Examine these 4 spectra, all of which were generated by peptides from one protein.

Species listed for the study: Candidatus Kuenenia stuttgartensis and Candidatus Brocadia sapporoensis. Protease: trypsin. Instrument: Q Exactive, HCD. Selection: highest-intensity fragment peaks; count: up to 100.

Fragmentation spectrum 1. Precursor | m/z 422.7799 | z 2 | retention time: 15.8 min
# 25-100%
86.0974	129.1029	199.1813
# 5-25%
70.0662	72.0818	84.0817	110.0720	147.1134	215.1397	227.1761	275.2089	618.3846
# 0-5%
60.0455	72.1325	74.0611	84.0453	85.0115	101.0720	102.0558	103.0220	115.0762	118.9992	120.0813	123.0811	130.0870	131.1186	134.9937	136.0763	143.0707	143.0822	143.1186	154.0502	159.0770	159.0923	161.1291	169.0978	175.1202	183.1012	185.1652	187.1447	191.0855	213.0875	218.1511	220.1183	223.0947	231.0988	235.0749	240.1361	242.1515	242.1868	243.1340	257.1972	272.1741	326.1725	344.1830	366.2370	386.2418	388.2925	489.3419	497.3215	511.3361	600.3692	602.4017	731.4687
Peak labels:
147.1134 y1
275.2089 y2
388.2925 y3
489.3419 y4
618.3846 y5
731.4687 y6
366.2370 y6²⁺
227.1761 b2
129.1029 y1-H2O
130.0870 y1-NH3
257.1972 y2-H2O
600.3692 y5-H2O
199.1813 a2
187.1447 internal TI-CO
213.0875 internal ET-H2O
215.1397 internal TI
231.0988 internal ET
242.1868 internal IK
243.1340 internal LE
326.1725 internal LET-H2O
344.1830 internal LET
74.0611 T immonium
84.0453 E-H2O immonium
84.0817 K-NH3 immonium
86.0974 L/I immonium
102.0558 E immonium
Putative IDs:
  LLETIKK - 99%

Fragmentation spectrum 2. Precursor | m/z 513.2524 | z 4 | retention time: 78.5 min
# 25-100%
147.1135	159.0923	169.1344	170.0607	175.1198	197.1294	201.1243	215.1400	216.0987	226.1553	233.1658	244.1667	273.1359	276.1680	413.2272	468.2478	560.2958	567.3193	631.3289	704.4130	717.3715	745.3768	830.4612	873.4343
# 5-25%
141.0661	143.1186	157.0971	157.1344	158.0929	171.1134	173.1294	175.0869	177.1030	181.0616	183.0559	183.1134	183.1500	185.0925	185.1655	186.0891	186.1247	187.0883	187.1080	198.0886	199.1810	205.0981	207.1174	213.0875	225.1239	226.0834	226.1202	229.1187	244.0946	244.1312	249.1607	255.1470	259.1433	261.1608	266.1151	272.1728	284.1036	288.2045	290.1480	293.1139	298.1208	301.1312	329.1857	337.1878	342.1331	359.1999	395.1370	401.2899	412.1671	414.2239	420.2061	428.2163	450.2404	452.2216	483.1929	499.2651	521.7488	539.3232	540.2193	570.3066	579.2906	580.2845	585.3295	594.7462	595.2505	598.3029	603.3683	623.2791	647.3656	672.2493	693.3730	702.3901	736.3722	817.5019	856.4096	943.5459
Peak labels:
175.1198 y1
276.1680 y2
413.2272 y3
207.1174 y3²⁺
560.2958 y4
631.3289 y5
745.3768 y6
873.4343 y7
585.3295 b5
158.0929 y1-NH3
259.1433 y2-NH3
856.4096 y7-NH3
428.2163 y7-H2O²⁺
521.7488 y8-NH3²⁺
225.1239 b2-H2O
468.2478 b4-H2O
567.3193 b5-H2O
215.1400 a2
159.0923 W immonium
Putative IDs:
  ELKDVYENWQNAFHTR - 99%

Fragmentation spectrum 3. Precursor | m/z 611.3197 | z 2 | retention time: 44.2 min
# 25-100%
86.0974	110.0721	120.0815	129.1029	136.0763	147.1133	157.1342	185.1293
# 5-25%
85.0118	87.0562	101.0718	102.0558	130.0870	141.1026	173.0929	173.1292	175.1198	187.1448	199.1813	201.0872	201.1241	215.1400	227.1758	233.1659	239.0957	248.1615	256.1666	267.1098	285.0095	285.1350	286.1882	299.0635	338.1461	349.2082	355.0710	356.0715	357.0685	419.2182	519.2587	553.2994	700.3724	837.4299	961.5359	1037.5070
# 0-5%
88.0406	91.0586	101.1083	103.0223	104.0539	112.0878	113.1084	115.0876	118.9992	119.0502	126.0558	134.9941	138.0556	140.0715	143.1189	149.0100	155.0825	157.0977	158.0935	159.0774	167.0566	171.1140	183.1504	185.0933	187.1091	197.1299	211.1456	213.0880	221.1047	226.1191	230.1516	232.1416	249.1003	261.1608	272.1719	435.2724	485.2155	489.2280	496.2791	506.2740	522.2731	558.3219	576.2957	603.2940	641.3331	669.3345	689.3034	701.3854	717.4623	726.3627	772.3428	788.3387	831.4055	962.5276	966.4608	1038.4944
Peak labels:
147.1133 y1
248.1615 y2
349.2082 y3
496.2791 y4
553.2994 y5
700.3724 y6
837.4299 y7
419.2182 y7²⁺
1037.5070 y9
519.2587 y9²⁺
185.1293 b2
256.1666 b3
522.2731 b5
669.3345 b6
726.3627 b7
129.1029 y1-H2O
130.0870 y1-NH3
230.1516 y2-H2O
157.1342 a2
173.0929 internal AE-CO
201.0872 internal AE
249.1003 internal EH-H2O
267.1098 internal EH
285.1350 internal HF
338.1461 internal AEH
485.2155 internal AEHF
489.2280 internal HFGF
86.0974 L/I immonium
101.1083 K immonium
102.0558 E immonium
110.0721 H immonium
120.0815 F immonium
Putative IDs:
  ALAEHFGFTTK - 99%

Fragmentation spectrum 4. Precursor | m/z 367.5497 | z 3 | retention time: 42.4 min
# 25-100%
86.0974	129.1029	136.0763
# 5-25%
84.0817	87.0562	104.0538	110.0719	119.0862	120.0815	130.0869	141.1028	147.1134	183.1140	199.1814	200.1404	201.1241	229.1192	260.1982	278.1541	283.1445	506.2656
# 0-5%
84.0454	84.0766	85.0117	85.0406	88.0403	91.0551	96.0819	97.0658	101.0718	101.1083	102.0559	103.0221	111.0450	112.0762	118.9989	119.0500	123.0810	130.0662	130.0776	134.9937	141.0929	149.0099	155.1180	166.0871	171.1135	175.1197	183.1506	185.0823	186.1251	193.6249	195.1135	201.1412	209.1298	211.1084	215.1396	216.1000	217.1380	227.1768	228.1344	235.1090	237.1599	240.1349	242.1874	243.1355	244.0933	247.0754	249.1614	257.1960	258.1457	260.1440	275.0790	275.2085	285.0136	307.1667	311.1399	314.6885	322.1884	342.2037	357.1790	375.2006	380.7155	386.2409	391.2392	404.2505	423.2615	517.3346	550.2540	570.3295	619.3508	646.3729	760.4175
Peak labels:
147.1134 y1
275.2085 y2
404.2505 y3
517.3346 y4
646.3729 y5
760.4175 y6
380.7155 y6²⁺
228.1344 b2
129.1029 y1-H2O
130.0869 y1-NH3
257.1960 y2-H2O
386.2409 y3-H2O
193.6249 y3-H2O²⁺
314.6885 y5-H2O²⁺
211.1084 b2-NH3
87.0562 a1
200.1404 a2
357.1790 internal LNE
84.0454 E-H2O immonium
84.0817 K-NH3 immonium
86.0974 L/I immonium
101.1083 K immonium
102.0559 E immonium
201.1412 a2 isotope
Putative IDs:
  NILNEIEKK - 99%

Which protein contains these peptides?
Transketolase (tkt, Q1Q088, Kuenenia stuttgartiensis).

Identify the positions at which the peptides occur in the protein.
ELKDVYENWQNAFHTR (307-322), LLETIKK (349-355), ALAEHFGFTTK (648-658), NILNEIEKK (659-667).

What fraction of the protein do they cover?
They account for 43 of the protein's 670 residues (6%).